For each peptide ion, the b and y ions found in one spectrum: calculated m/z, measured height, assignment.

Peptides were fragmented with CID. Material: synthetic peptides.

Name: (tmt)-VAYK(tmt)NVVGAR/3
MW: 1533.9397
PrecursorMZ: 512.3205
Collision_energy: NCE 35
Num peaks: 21
175.119 150 y1
246.156 10 y2
303.178 60 y3
329.239 230 b1
400.276 170 b2
402.246 110 y4
460.802 120 b4++
486.811 90 y7++
501.314 50 y5
517.824 350 b5++
563.339 60 b3
567.358 539 b6++
568.343 999 y8++
603.861 599 y9++
615.357 100 y6
616.892 559 b7++
645.403 669 b8++
680.921 519 b9++
1133.708 10 b6
1135.678 10 y8
1206.716 30 y9

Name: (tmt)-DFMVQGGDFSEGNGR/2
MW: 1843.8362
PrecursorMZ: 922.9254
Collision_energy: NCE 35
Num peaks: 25
345.197 200 b1
346.183 30 y3
403.205 180 y4
492.266 200 b2
532.247 30 y5
619.279 50 y6
623.306 450 b3
722.374 390 b4
766.348 999 y7
850.433 350 b5
881.375 30 y8
907.455 80 b6
938.396 50 y9
964.476 50 b7
995.418 270 y10
1079.503 799 b8
1123.476 170 y11
1222.545 190 y12
1226.571 50 b9
1313.603 50 b10
1353.585 120 y13
1442.646 140 b11
1500.654 230 y14
1613.710 30 b13
1670.732 40 b14

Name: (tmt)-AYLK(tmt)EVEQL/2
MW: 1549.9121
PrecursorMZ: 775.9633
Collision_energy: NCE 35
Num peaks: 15
301.207 50 b1
464.271 80 b2
467.810 80 b4++
532.331 420 b5++
577.355 60 b3
581.865 270 b6++
646.387 599 b7++
710.416 999 b8++
934.613 40 b4
974.572 100 y6
1063.655 50 b5
1087.656 70 y7
1162.724 50 b6
1250.719 90 y8
1291.766 50 b7

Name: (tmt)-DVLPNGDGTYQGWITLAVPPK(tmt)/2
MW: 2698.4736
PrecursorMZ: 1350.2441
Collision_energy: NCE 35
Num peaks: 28
376.276 80 y1
444.266 50 b2
473.328 90 y2
557.350 170 b3
570.381 999 y3
669.450 100 y4
740.487 60 y5
768.445 30 b5
825.467 20 b6
853.571 30 y6
940.494 340 b7
954.619 60 y7
997.515 20 b8
1067.703 30 y8
1072.073 10 y18++
1098.563 40 b9
1253.782 10 y9
1261.626 60 b10
1310.803 30 y10
1389.685 90 b11
1438.862 10 y11
1446.706 60 b12
1632.786 80 b13
1745.870 120 b14
1759.994 100 y14
1846.917 50 b15
1932.043 10 y16
1960.001 80 b16

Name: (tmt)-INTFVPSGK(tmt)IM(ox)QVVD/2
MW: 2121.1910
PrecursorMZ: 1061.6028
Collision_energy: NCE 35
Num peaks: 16
457.297 357 b2
558.345 214 b3
701.927 143 b9++
705.413 428 b4
758.469 214 b10++
804.482 856 b5
831.986 143 b11++
890.479 143 y14++
896.016 500 b12++
901.534 71 b6
945.550 785 b13++
988.567 143 b7
995.084 999 b14++
1318.724 500 y10
1417.792 71 y11
1515.930 71 b10

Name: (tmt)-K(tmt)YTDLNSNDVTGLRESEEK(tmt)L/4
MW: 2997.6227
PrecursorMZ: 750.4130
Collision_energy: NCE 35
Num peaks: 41
294.218 32 b1++
375.749 48 b2++
426.273 32 b3++
430.580 32 y9+++
483.787 999 b4++
489.360 113 y2
540.329 97 b5++
560.314 16 y7++
587.428 48 b1
597.350 145 b6++
616.856 32 y8++
618.402 129 y3
640.866 48 b7++
645.367 48 y9++
679.377 145 b14+++
695.891 81 y10++
697.888 113 b8++
722.392 322 b15+++
755.401 338 b9++
794.417 81 b17+++
802.938 81 y12++
804.935 97 b10++
834.477 113 y5
837.431 97 b18+++
851.539 32 b3
855.459 32 b11++
859.960 97 y13++
883.970 48 b12++
903.476 177 y14++
940.512 32 b13++
960.497 193 y15++
963.520 97 y6
966.566 81 b4
1017.039 596 y16++
1018.562 177 b14++
1074.553 97 y17++
1079.650 16 b5
1125.077 48 y18++
1126.600 16 b16++
1206.608 48 y19++
1255.642 32 b18++